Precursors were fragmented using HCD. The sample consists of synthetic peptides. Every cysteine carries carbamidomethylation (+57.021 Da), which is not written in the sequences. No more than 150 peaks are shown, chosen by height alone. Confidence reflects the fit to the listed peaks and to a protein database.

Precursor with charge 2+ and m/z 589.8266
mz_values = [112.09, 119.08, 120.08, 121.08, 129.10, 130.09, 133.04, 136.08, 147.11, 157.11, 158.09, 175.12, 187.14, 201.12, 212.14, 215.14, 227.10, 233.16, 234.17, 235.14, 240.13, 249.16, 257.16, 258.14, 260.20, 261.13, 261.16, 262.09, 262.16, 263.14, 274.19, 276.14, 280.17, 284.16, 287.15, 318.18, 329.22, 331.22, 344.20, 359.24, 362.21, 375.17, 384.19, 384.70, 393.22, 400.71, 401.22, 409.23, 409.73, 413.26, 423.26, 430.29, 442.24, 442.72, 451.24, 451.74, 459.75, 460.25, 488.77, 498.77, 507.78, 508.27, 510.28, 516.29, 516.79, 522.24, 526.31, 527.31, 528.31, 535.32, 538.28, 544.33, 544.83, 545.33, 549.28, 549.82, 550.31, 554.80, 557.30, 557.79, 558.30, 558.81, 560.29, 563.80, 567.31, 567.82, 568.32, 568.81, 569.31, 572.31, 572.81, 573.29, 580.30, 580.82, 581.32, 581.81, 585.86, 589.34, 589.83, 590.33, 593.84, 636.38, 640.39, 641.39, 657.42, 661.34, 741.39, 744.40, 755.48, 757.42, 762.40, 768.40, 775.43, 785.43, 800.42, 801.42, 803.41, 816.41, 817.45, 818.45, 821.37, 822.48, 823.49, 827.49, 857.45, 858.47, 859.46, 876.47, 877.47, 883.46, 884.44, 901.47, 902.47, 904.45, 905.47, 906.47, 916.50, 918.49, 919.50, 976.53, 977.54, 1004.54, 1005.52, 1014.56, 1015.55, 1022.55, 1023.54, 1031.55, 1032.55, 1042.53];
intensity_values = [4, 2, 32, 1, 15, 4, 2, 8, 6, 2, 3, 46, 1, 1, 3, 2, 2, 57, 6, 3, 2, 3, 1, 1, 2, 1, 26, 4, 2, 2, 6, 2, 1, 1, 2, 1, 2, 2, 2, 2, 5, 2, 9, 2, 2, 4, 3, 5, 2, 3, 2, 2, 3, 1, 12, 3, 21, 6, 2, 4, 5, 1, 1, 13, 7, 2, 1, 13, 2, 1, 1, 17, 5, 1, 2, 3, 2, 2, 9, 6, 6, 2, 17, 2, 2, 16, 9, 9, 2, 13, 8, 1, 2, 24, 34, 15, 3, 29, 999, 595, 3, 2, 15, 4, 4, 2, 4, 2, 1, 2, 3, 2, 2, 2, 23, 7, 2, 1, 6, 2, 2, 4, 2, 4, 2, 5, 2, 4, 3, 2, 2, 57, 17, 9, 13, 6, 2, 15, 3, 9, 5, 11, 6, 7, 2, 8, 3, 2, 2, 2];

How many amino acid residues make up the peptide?
It contains 9 residues.

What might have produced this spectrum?
FLTCLNRVR (99%)

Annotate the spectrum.
y1 (175.12), y2 (274.19), y3 (430.29), y4 (544.33), y5 (657.42), y5^2 (329.22), y6 (817.45), y6^2 (409.23), y7 (918.49), y7^2 (459.75), y8^2 (516.29), b2 (261.16), b3 (362.21), b4 (522.24), b7 (905.47), b8 (1004.54), y1-H2O (157.11), y1-NH3 (158.09), y2-NH3 (257.16), y3-NH3 (413.26), y4-NH3 (527.31), y5-NH3 (640.39), y6-NH3 (800.42), y6-NH3^2 (400.71), y7-NH3 (901.47), y7-NH3^2 (451.24), y8-NH3 (1014.56), y8-NH3^2 (507.78), b3-H2O (344.20), a2 (233.16), a7 (877.47), a8 (976.53), precursor-H2O^2 (580.82), precursor-NH3^2 (581.32), precursor^2 (589.83), internal LT-CO (187.14), internal LT (215.14), internal TC (262.09), R-NH3 immonium (112.09), F immonium (120.08), C(cam) immonium (133.04), F immonium isotope (121.08), a2 isotope (234.17), b2 isotope (262.16), y6-NH3^2 isotope (401.22), y6^2 isotope (409.73), y7-NH3^2 isotope (451.74), y7^2 isotope (460.25), y8^2 isotope (516.79), y4-NH3 isotope (528.31), y4 isotope (545.33), precursor^2 isotope (590.33), y5-NH3 isotope (641.39), y6-NH3 isotope (801.42), y7-NH3 isotope (902.47), b7 isotope (906.47), y7 isotope (919.50), a8 isotope (977.54)

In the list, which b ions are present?
b2, b3, b4, b7 and b8.

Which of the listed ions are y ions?
y1, y2, y3, y4, y5, y6, y7 and y8.

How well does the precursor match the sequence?
Error -0.3 ppm vs. calculated m/z 589.8268.

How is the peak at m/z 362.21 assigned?
What appears at m/z 362.21 is b3, namely the first 3 residues (FLT), charge 1+.